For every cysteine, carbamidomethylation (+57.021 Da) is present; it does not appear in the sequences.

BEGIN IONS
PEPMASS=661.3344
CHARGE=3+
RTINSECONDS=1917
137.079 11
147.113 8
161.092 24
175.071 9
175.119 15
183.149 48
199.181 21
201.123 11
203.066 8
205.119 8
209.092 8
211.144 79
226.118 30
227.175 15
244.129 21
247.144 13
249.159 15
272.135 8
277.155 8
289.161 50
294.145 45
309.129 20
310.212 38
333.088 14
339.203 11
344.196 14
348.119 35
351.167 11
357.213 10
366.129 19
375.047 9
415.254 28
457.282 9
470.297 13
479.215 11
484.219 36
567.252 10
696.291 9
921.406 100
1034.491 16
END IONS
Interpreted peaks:
y(1): 175.119
y(2): 289.161
y(4): 567.252
y(5): 696.291
y(7): 921.406
y(8): 1034.491
b(2): 203.066
b(3): 366.129
b(4): 479.215
y(2)-17: 272.135
b(3)-18: 348.119
a(2): 175.071
LPQ internal: 339.203
IDK internal: 357.213
IIDK internal: 470.297
Leading candidate: DSYLIIDKLPQEYDNR
Match confidence: 99%
Modified residues: none; Chemical formula: C88H136N22O30; Protein: 26S protease regulatory subunit 6A, putative (PF3D7_1130400, Q8II60); Organism: Plasmodium falciparum; Observed mass: 1980.981 Da; Order taken from the database: D1-S2, I5-K8, P10-Q11, Y13-D14

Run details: The sample analysed here came from Plasmodium falciparum 3D7. Recorded for this sample: genotype: episomal PfRbx1-myc expression; treatment: Myc-Trap immunoprecipitation; extract: anti-Myc immunoprecipitate eluate. Proteins were digested with trypsin. For these measurements the instrument was Q Exactive HF and fragmentation was done by HCD.